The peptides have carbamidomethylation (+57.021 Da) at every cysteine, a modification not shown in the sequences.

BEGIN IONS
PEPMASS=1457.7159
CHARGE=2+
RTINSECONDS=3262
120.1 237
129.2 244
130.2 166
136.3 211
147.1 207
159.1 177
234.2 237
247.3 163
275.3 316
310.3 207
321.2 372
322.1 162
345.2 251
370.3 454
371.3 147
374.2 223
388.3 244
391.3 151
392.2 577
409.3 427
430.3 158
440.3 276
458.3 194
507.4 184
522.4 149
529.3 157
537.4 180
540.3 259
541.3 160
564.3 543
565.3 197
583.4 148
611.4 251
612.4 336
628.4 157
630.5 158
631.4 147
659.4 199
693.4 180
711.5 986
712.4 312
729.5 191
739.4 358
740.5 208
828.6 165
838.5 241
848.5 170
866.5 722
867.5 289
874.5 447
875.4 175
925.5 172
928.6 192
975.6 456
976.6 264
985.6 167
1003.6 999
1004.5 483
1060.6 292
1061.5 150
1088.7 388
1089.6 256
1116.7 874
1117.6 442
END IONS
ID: ATGDIATVHHLPPTLMAQWYFGDASSK
Match confidence: confident
PTMs: none | Elemental formula: C132H196N34O39S | Mass error: +1.8 ppm | Explained intensity: 64% | Cleavages seen: 16 of 26 | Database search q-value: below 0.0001 | Protein match: Outer membrane protein W (ompW, P0A915) | Taxon: Escherichia coli | Measured neutral mass: 2913.417 Da | Stretches of unproven order: A1-D4, P12-Q18, Y20-F21
Fragment annotation:
120.1  immonium F
129.2  y1-H2O
147.1  y1
159.1  immonium W
234.2  y2
321.2  y3
345.2  b4
392.2  y4
430.3  a5
440.3  b5-H2O
458.3  b5
507.4  y5
529.3  b6
564.3  y6
565.3  y6 13C
612.4  b7-H2O
630.5  b7
711.5  y7 or b8-H2O
729.5  b8
838.5  a9
848.5  b9-H2O
866.5  b9
867.5  b9 13C
874.5  y8
875.4  y8 13C
975.6  a10
985.6  b10-H2O
1003.6  b10
1004.5  b10 13C
1060.6  y9
1061.5  y9 13C
1088.7  a11
1116.7  b11
1117.6  b11 13C

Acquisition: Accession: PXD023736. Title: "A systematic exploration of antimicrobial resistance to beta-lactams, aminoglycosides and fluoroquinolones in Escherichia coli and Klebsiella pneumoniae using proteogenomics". organism=Escherichia coli. Sample details: material: cell pellet; medium: Mueller-Hinton II broth; time: overnight culture. Proteins were digested with trypsin. Spectra from Orbitrap Fusion Lumos, fragmentation method HCD. Low-resolution MS/MS; allow 0.5 m/z on fragment masses.